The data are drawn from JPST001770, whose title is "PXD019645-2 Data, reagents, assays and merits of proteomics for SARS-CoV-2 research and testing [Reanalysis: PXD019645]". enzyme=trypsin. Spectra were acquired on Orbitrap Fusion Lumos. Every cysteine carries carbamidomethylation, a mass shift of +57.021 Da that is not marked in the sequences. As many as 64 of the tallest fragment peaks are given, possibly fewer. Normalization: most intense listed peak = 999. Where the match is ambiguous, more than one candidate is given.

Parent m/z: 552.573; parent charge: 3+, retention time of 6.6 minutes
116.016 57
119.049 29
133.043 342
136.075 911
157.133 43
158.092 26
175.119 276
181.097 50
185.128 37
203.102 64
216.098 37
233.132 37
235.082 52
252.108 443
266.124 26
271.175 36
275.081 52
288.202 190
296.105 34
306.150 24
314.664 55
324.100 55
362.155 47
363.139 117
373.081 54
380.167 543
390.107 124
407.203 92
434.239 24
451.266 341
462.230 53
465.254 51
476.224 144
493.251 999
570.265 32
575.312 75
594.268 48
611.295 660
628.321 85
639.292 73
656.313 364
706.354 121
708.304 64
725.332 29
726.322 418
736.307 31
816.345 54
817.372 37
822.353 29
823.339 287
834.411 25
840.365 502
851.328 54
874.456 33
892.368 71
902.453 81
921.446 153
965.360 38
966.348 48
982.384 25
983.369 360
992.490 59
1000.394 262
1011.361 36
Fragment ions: 175.119: y1 +R; 288.202: y2 +L; 451.266: y3 +Y; 611.295: y4 +C; 306.150: y4(2+); 726.322: y5 +D; 840.365: y6 +N; 1000.394: y7 +C; 252.108: b2 +NH; 380.167: b3 +Q; 493.251: b4 +L; 656.313: b5 +Y; 816.345: b6 +C; 158.092: y1-17; 271.175: y2-17; 434.239: y3-17; 594.268: y4-17; 822.353: y6-18; 823.339: y6-17; 982.384: y7-18; 983.369: y7-17; 235.082: b2-17; 362.155: b3-18; 363.139: b3-17; 476.224: b4-17; 639.292: b5-17; 465.254: a4; 628.321: a5; 266.124: internal HQ; 275.081: internal CN; 296.105: internal YC-28; 324.100: internal YC; 390.107: internal CND; 133.043: imm(C(cam)); 136.075: imm(Y)
Plausible peptides:
- NHQLYCNDCYLR: firm, 99%
Molecular formula: C69H102N22O22S2
Share of listed intensity explained: 83%
Backbone bonds with an ion: 10 of 11
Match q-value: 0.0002
Neutral mass: 1654.697 Da